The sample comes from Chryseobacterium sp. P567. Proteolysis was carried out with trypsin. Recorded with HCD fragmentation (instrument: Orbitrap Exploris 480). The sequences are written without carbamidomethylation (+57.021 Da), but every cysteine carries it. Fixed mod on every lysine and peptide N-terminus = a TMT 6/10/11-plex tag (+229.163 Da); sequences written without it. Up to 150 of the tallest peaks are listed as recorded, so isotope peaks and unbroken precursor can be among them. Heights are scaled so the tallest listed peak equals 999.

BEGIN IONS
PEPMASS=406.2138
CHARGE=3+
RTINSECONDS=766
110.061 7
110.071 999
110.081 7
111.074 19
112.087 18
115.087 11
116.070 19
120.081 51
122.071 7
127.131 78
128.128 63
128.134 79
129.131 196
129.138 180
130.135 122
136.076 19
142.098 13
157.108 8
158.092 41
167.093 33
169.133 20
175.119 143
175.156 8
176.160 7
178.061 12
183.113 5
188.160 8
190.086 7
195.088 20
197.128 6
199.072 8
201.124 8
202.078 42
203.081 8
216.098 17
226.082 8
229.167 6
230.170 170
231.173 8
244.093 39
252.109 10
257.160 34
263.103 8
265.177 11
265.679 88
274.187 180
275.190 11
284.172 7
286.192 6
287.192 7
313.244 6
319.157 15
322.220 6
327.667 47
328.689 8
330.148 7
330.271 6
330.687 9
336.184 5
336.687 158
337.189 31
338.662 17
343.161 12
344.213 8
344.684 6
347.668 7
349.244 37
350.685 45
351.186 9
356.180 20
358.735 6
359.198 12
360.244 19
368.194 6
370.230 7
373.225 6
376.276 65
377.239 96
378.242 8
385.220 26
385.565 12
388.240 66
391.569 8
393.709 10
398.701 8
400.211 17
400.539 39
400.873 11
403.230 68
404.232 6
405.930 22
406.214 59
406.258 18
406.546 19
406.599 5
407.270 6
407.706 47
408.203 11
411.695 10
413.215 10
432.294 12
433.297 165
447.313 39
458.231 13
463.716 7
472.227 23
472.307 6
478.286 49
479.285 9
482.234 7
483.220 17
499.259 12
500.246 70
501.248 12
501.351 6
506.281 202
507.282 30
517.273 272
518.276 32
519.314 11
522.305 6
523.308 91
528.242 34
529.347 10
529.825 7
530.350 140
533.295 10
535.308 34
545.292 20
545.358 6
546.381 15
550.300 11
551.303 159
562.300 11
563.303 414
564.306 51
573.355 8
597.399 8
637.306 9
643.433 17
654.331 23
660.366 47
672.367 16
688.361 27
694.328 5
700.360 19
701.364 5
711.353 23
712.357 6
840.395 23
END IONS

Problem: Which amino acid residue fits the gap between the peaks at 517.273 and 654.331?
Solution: The residue mass of histidine (H) is 137.059, which matches the gap of 137.058.

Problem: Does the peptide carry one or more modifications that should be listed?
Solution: No, none.

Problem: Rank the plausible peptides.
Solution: FEGHNEVR
Probability correct: 99%
Other contenders: none in contention

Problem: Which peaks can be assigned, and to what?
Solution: 110.071 (immonium H); 111.074 (immonium H isotope); 112.087 (immonium R-NH3); 120.081 (immonium F); 127.131 (reporter ion); 128.128 (reporter ion); 128.134 (reporter ion); 129.131 (reporter ion); 129.138 (reporter ion); 130.135 (reporter ion); 157.108 (y1-H2O+); 158.092 (y1-NH3+); 167.093 (GH-CO internal); 175.119 (y1+); 195.088 (GH internal); 216.098 (NE-CO internal); 226.082 (NE-H2O internal); 230.170 (cleaved tag); 231.173 (cleaved tag isotope); 244.093 (NE internal); 252.109 (HN internal); 257.160 (y2-NH3+); 274.187 (y2+); 275.190 (y2+ isotope); 319.157 (y5-NH3++); 327.667 (y5++); 343.161 (NEV internal); 347.668 (y6-NH3++); 349.244 (a1+); 350.685 (b4++); 351.186 (b4++ isotope); 356.180 (y6++); 377.239 (b1+); 378.242 (b1+ isotope); 385.220 (y3-H2O+); 398.701 (b5-H2O++); 400.211 (parent-H2O+++); 400.539 (parent-NH3+++); 400.873 (parent-NH3+++ isotope); 403.230 (y3+); 404.232 (y3+ isotope); 406.214 (parent+++); 406.546 (parent+++ isotope); 411.695 (y7-H2O++); 463.716 (b6-NH3++); 472.227 (b6++); 478.286 (a2+); 479.285 (a2+ isotope); 499.259 (y4-H2O+); 500.246 (y4-NH3+); 501.248 (y4-NH3+ isotope); 506.281 (b2+); 507.282 (b2+ isotope); 517.273 (y4+); 518.276 (y4+ isotope); 535.308 (a3+); 545.292 (b3-H2O+); 563.303 (b3+); 564.306 (b3+ isotope); 637.306 (y5-NH3+); 654.331 (y5+); 672.367 (a4+); 694.328 (y6-NH3+); 700.360 (b4+); 701.364 (b4+ isotope); 711.353 (y6+); 712.357 (y6+ isotope); 840.395 (y7+)

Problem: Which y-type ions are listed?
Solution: y1, y2, y3, y4, y5, y6 and y7.